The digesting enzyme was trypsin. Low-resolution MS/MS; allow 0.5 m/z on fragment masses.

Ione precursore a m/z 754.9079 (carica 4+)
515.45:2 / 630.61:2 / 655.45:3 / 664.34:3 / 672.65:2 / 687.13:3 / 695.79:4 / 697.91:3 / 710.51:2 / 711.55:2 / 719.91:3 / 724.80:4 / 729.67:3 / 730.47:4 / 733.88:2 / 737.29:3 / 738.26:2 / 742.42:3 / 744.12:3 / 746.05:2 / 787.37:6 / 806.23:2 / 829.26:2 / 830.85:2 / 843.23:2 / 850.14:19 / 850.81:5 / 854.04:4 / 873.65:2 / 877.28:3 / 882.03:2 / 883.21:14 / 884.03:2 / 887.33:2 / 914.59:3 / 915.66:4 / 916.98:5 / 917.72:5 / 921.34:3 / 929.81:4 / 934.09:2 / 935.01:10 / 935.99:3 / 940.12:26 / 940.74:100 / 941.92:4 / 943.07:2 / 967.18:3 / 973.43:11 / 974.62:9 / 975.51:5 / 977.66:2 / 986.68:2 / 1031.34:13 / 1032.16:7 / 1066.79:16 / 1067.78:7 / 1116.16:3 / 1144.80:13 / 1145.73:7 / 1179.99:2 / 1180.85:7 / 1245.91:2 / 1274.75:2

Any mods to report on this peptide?
No modification to report.

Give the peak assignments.
655.45 = y6 | 916.98 = y16 2+ | 1031.34 = y18 2+ | 1066.79 = y19 2+ | 1144.80 = y21 2+ | 850.14 = y24 3+ | 883.21 = y25 3+ | 940.12 = y27 3+ | 973.43 = y28 3+

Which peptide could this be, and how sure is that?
{"VVGDVGMAGVAIDSVEDMKLLFDGIPLKK": 0.99}

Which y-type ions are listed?
y6, y16, y18, y19, y21, y24, y25, y27 and y28.